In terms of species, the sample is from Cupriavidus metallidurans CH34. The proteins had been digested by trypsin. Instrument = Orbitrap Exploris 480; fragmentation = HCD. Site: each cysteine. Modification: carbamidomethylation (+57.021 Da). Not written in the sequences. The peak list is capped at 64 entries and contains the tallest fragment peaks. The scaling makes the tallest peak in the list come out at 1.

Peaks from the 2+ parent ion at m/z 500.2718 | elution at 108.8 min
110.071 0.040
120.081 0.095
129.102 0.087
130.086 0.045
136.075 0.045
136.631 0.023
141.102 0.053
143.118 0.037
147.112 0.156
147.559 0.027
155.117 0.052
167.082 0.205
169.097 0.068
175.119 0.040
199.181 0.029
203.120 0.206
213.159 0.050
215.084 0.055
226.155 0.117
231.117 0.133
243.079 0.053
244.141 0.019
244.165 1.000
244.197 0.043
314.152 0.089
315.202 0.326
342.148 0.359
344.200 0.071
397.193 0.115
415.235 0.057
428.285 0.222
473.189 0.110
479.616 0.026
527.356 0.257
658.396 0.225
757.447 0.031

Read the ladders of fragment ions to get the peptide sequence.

The precursor appears at m/z 500.2718 with charge 2+; its neutral mass is 998.529 Da.

y-ion ladder, read starting at the C-terminus, from H2O plus a proton (19.018):
y1 147.112: +128.094 = K
y2 244.165: +97.053 = P
y3 315.202: +71.037 = A
y4 428.285: +113.083 = L/I
y5 527.356: +99.071 = V
y6 658.396: +131.040 = M
Mass difference, last y ion to MH+: 341.14 = a stretch that the mass alone does not identify

Stepping through the b ions from the N-terminus, beginning from a proton (1.007):
b(n) 243.079: +242.072 = a stretch that the mass alone does not identify
b(n) 342.148: +99.069 = V
b(n) 473.189: +131.041 = M

What the steps support is [242.072 Da]VMVLAPK; they leave the rest open. L stands for leucine or isoleucine, which have the same mass.

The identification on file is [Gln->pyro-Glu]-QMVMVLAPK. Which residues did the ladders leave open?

[Gln->pyro-Glu]-QM weighs 242.073, for the gap of 242.072.
Total: 998.529 Da calculated, 998.529 Da from the precursor.

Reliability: secure, 99%
Labelled peaks: 147.112: y1 | 244.165: y2 | 315.202: y3 | 428.285: y4 | 527.356: y5 | 658.396: y6 | 243.079: b2 | 342.148: b3 | 473.189: b4 | 129.102: y1-18 | 130.086: y1-17 | 226.155: y2-18 | 215.084: a2 | 314.152: a3 | 141.102: internal AP-28 | 169.097: internal AP | 203.120: internal MV-28 | 213.159: internal VL | 231.117: internal MV | 344.200: internal MVL | 415.235: internal MVLA